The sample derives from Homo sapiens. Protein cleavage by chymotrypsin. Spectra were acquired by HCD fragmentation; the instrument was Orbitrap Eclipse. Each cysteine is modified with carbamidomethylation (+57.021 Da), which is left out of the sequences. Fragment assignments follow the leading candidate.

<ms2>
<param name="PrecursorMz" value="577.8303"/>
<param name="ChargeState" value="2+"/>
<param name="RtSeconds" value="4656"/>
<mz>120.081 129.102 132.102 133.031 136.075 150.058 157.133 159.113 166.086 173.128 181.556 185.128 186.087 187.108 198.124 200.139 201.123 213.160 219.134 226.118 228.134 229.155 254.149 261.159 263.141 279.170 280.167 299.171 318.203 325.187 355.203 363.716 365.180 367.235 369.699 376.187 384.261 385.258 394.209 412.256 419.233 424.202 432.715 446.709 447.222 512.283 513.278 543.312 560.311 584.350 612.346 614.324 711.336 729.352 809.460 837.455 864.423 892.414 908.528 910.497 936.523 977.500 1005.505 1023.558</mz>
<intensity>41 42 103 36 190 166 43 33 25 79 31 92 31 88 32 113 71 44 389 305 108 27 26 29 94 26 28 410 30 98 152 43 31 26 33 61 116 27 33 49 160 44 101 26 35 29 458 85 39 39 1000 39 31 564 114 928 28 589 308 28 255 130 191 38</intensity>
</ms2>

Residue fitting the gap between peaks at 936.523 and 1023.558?
Gap of 87.035 observed, consistent with residue mass 87.032 for serine (S).

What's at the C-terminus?
Leucine or isoleucine, i.e. L/I.

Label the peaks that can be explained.
612.35	b6
837.46	b8
513.28	b5
219.13	y2
908.53	a9
226.12	PQ internal
936.52	b9
419.23	b8²⁺
355.20	b7²⁺
809.46	a8
200.14	QV-CO internal
228.13	QV internal
132.10	y1
325.19	VPQ internal
187.11	VS internal
543.31	y5
201.12	y2-H2O
584.35	a6
1023.56	b10
159.11	VS-CO internal
198.12	PQ-CO internal
318.20	y3
512.28	b10²⁺

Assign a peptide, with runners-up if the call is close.
- ARGLDVPQVSL, probability 99%

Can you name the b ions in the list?
b5, b6, b7, b8, b9 and b10.

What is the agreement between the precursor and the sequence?
Error in ppm: +0.5 (calculated m/z 577.8300).

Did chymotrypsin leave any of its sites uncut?
1, C-terminal to L4.